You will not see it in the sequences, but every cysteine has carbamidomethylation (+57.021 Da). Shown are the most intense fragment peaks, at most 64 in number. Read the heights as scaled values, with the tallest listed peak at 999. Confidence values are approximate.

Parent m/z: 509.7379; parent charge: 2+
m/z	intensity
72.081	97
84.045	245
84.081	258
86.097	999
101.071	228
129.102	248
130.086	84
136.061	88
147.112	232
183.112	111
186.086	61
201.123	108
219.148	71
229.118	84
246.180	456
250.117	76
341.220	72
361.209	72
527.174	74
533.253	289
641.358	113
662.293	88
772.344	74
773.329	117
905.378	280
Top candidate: LDQEGDDVK
Certainty: secure
Modifications: none
Molecular formula: C41H67N11O19
Theoretical neutral mass: 1017.4615 Da
Precursor error: -0.2 ppm
Matched intensity: 86%
Bond coverage: 7 of 8
Neutral mass: 1017.461 Da
Interpreted peaks:
y1: 147.112
y2: 246.180
y3: 361.209
y5: 533.253
y6: 662.293
y8: 905.378
b2: 229.118
y1-H2O: 129.102
y1-NH3: 130.086
y7-H2O: 772.344
y7-NH3: 773.329
a2: 201.123
immonium V: 72.081
immonium E-H2O: 84.045
immonium K-NH3: 84.081
immonium L/I: 86.097
immonium Q: 101.071

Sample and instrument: The study covers Macaca mulatta and Rattus norvegicus. The enzyme used for digestion was trypsin. Instrument used: Q Exactive.